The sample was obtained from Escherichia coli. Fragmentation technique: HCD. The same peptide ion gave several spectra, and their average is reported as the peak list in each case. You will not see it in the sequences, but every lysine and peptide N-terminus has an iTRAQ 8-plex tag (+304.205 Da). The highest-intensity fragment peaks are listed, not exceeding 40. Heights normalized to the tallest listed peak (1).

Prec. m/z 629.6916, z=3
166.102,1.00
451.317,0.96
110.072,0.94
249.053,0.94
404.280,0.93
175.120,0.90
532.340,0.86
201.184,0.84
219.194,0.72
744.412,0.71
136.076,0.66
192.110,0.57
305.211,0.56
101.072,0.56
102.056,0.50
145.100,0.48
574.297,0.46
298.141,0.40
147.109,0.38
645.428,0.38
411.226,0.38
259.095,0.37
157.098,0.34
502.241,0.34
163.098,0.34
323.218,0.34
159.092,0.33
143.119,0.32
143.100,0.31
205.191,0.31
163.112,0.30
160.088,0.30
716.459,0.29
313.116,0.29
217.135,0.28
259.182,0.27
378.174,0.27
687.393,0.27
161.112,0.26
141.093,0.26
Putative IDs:
1. VQLAQEGLGIEAQAR: confident
Molecular formula: C74[13C]7H139N24[15N]O26; Calculated mass: 1886.0528 Da; Matched intensity: 32%; Cleavages seen: 8 of 14; From protein: tRNA(Ile)-lysidine synthase (tilS, P52097); Location: 80-94; Protein's organism: Escherichia coli
Identified fragments: 101.072 (Imm-Q), 102.056 (Imm-E), 175.120 (y1), 305.211 (whole tag), 404.280 (b1), 532.340 (b2), 574.297 (y5), 645.428 (b3), 687.393 (y6), 716.459 (b4), 744.412 (y7)